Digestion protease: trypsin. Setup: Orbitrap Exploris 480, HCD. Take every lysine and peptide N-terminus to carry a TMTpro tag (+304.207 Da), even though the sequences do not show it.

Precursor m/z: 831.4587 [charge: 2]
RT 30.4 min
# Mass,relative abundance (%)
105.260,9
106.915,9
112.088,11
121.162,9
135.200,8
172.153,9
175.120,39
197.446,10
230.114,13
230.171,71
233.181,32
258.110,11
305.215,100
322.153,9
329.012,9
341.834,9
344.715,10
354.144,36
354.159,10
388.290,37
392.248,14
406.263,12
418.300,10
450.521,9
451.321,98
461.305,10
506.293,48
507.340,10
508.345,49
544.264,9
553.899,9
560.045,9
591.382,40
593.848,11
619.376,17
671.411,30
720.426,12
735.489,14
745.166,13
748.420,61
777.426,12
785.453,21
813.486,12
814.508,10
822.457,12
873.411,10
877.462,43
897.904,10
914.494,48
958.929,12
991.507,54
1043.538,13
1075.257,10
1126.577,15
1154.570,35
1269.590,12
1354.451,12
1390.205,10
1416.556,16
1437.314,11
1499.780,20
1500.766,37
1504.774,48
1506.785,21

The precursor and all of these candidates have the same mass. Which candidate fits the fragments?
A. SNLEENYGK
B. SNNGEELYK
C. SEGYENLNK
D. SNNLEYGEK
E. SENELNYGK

(A)

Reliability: 0.99
Ions assigned: 305.215 tag ion, 451.321 y1+, 748.420 b4+, 991.507 b6+, 508.345 y2+, 914.494 y5+, 506.293 b2+, 877.462 b5+, 591.382 a3+, 1154.570 b7+, 671.411 y3+, 785.453 y4+, 619.376 b3+, 1126.577 a7+, 392.248 b1+, 1043.538 y6+, 720.426 a4+, 822.457 prec-H2O++